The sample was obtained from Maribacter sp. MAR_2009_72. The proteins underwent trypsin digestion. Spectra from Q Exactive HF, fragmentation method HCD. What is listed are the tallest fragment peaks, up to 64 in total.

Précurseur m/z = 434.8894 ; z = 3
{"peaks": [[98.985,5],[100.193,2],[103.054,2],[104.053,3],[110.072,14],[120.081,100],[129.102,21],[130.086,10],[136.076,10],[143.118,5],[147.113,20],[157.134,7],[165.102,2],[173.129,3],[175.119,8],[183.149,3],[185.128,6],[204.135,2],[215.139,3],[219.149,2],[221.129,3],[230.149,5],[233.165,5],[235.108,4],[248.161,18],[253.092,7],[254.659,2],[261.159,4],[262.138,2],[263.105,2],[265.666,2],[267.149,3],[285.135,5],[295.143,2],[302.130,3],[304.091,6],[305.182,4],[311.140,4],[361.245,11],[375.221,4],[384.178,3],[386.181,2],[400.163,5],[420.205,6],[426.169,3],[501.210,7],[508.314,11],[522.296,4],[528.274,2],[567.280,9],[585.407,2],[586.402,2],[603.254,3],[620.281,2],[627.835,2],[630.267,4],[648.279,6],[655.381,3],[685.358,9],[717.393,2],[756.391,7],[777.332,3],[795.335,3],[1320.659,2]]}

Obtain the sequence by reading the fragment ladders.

The precursor has m/z 434.8894 and charge 3+, which gives a neutral mass of 1301.646 Da.

y ladder (C-terminus first), start = water + proton (19.018):
y1 147.113: +128.095 = K
y2 248.161: +101.048 = T
y3 361.245: +113.084 = L/I
y4 508.314: +147.069 = F
y5 655.381: +147.067 = F
End of the y ladder to MH+: 647.27 = an unread stretch

b series, read from the N-terminus, beginning at a proton (1.007):
b? 386.181: +385.174 = an unread stretch
b? 501.210: +115.029 = D
b? 648.279: +147.069 = F

These singly charged ions give only part of the sequence: [gap 385.174]DFFFLTK. Any L could be I.

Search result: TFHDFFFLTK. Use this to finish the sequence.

Gap 385.174 -> TFH (385.175)
The whole peptide comes to 1301.644 Da, against 1301.646 measured.

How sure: high, 99%
Peak annotations: {"immonium F": 120.08, "y_1-H2O": 129.10, "y_1": 147.11, "y_2": 248.16, "immonium H": 110.07, "y_4": 508.31, "y_3": 361.25, "y_1-NH3": 130.09, "b_4": 501.21, "int(HD)": 253.09, "b_5": 648.28, "int(FL-CO)": 233.17, "y_2-H2O": 230.15, "int(FHD)": 400.16, "int(FH)": 285.14, "int(FL)": 261.16, "b_5-H2O": 630.27, "a_2": 221.13, "int(FF-CO)": 267.15, "b_6-H2O": 777.33, "int(LT)": 215.14, "y_5": 655.38, "a_5": 620.28, "b_3": 386.18, "y_4 2+": 254.66, "int(FF)": 295.14}